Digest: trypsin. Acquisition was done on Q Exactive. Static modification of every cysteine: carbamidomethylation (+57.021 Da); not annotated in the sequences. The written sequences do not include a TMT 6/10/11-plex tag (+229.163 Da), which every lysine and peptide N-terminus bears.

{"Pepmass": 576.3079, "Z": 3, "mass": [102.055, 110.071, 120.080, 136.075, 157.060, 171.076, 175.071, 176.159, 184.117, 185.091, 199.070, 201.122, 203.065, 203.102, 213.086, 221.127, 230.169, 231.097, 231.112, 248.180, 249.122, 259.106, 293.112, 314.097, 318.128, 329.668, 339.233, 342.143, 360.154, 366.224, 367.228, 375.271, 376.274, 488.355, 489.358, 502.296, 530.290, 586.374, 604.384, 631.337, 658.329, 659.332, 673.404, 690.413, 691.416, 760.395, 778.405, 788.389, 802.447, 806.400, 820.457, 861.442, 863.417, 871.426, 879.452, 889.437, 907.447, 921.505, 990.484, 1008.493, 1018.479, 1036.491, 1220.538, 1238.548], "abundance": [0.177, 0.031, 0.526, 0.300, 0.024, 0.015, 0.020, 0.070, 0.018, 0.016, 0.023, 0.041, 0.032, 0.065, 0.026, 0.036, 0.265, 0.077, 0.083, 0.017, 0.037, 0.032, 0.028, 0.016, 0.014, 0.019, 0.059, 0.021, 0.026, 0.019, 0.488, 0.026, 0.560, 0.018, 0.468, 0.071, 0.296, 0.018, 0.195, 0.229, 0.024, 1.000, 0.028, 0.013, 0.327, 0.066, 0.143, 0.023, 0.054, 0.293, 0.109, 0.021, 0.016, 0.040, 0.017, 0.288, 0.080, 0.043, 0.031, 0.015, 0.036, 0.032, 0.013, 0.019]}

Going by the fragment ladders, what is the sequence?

At charge 3+, a precursor m/z of 576.3079 gives a neutral mass of 1725.902 Da.

The y series goes from the C-terminus, and its starting value is water plus a proton (19.018):
y1 376.274: +357.256 = K(+229.16)
y2 489.358: +113.084 = L/I
y3 604.384: +115.026 = D
y4 691.416: +87.032 = S
y5 820.457: +129.041 = E
y6 921.505: +101.048 = T
Interval from the last y ion to the full peptide (MH+): 805.40 = a gap, not read here

Beginning at a proton (1.007), read the b ions from the N-terminus:
b1 367.228: +366.221 = H with the terminal +229.16
b2 530.290: +163.062 = Y
b3 659.332: +129.042 = E
b4 806.400: +147.068 = F
b5 907.447: +101.047 = T
b6 1036.491: +129.044 = E
b8 1238.548: +202.057 = a mass that would fit D + S
Final b -> MH+ less water: 470.35 = a mass that would fit K(+229.16) + L/I

The matched peptide reads HYEFTESDLK and has a calculated mass of 1725.898 Da. The masses do not tell L from I, so that choice is not read from the ladders.

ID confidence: 99%
Peak labels: b3 659.332; y1 376.274; Imm-F 120.080; b1 367.228; y2 489.358; y4 691.416; Imm-Y 136.075; b2 530.290; b4 806.400; b5-H2O 889.437; intact tag 230.169; a3 631.337; y3 604.384; Imm-E 102.055; a4 778.405; y5 820.457; int. FT-H2O 231.112; b5 907.447; int. TE 231.097; a2 502.296; int. TE-CO 203.102; a1 339.233; y5-H2O 802.447; y6 921.505; int. FT 249.122; int. FT-CO 221.127; b6-H2O 1018.479; int. SD 203.065; b6 1036.491; Imm-H 110.071; int. YE 293.112; y4-H2O 673.404; int. TE-H2O 213.086; b4-H2O 788.389; int. SD-CO 175.071; b8 1238.548; y3-H2O 586.374; b1^2+ 184.117; a5 879.452; a6 1008.493; int. TES 318.128; b8-H2O 1220.538